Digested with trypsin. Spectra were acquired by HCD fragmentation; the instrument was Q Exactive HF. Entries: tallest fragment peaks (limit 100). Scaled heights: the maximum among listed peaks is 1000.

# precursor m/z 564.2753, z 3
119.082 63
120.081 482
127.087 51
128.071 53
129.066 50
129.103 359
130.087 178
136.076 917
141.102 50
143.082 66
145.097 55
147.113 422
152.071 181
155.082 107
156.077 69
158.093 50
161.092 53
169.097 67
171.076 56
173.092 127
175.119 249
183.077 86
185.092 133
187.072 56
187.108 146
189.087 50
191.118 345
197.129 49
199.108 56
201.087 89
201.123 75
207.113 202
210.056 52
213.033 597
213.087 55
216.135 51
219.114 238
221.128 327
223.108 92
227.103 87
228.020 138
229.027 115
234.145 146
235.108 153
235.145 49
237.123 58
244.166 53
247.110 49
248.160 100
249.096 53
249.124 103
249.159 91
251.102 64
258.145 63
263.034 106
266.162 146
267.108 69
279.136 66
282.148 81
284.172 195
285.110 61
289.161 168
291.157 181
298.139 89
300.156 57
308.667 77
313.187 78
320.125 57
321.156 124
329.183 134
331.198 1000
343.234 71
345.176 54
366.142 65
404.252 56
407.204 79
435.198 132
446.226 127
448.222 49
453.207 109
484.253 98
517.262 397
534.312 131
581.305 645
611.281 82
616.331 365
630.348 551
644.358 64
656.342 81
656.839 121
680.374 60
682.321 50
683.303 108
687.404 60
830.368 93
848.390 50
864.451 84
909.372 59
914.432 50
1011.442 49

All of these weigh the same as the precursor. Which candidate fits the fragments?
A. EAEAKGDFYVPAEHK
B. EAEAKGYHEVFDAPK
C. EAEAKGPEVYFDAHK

Candidate A: EAEAKGDFYVPAEHK.

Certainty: 0.99
Assigned peaks: y1+ +K (147.113) | y2+ +H (284.172) | y3++ +E (207.113) | y4+ +A (484.253) | y5+ +P (581.305) | y5++ (291.157) | y6+ +V (680.374) | b2+ +EA (201.087) | b9+ (1011.442) | y1-H2O+ (129.103) | y1-NH3+ (130.087) | y2-H2O+ (266.162) | y5-H2O++ (282.148) | b2-H2O+ (183.077) | b7-H2O+ (683.303) | b8-H2O+ (830.368) | a2+ (173.092) | internal PAE (298.139) | internal GDF (320.125) | internal EAK (329.183) | internal PAEH (435.198) | internal KGDF (448.222) | F immonium (120.081) | Y immonium (136.076)